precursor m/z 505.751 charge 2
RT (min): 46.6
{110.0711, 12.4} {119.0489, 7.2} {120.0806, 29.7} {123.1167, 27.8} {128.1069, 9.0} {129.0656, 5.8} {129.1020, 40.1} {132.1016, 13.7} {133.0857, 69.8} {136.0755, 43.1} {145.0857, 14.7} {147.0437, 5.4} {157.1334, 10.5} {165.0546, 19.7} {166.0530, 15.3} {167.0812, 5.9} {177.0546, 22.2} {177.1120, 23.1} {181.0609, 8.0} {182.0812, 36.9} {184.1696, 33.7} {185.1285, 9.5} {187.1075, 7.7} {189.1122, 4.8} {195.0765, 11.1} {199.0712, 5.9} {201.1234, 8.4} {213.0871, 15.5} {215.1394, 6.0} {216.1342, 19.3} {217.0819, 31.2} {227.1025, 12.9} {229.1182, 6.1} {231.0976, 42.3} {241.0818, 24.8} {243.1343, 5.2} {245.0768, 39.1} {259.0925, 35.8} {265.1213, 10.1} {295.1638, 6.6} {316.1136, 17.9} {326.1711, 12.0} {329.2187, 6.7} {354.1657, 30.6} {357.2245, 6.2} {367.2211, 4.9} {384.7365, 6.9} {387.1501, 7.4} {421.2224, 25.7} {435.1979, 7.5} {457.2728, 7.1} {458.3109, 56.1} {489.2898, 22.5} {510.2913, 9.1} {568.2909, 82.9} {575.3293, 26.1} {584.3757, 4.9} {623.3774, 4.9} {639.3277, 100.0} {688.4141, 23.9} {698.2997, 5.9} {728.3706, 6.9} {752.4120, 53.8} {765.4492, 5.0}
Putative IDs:
* EELAFRVM[Oxidation], 99%
Elemental formula: C44H71N11O14S; Backbone bonds with an ion: 6 of 7; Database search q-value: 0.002; Protein match: Microtubule-actin cross-linking factor 1, isoforms 1/2/3/4/5 (MACF1, Q9UPN3); Residues: 503-510; Organism: Homo sapiens; Residues the ladder does not order: none
Ion assignments:
166.0530 → y(1) +M[Oxidation]
265.1213 → y(2) +V
421.2224 → y(3) +R
568.2909 → y(4) +F
639.3277 → y(5) +A
752.4120 → y(6) +L
259.0925 → b(2) +EE
201.1234 → y(2)-64
357.2245 → y(3)-64
575.3293 → y(5)-64
688.4141 → y(6)-64
241.0818 → b(2)-18
354.1657 → b(3)-18
728.3706 → b(6)-18
231.0976 → a(2)
120.0806 → imm F
Probable second peptide in the scan: DEAAISKLY (2+, m/z 505.26): y(1) 182.0812, b(2) 245.0768, y(2) 295.1638, b(3) 316.1136, b(4) 387.1501, y(4) 510.2913, y(5) 623.3774, y(7) 765.4492

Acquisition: The material is from Homo sapiens. Digestion: none; peptides measured without protease treatment. Which instrument and fragmentation? Q Exactive and HCD.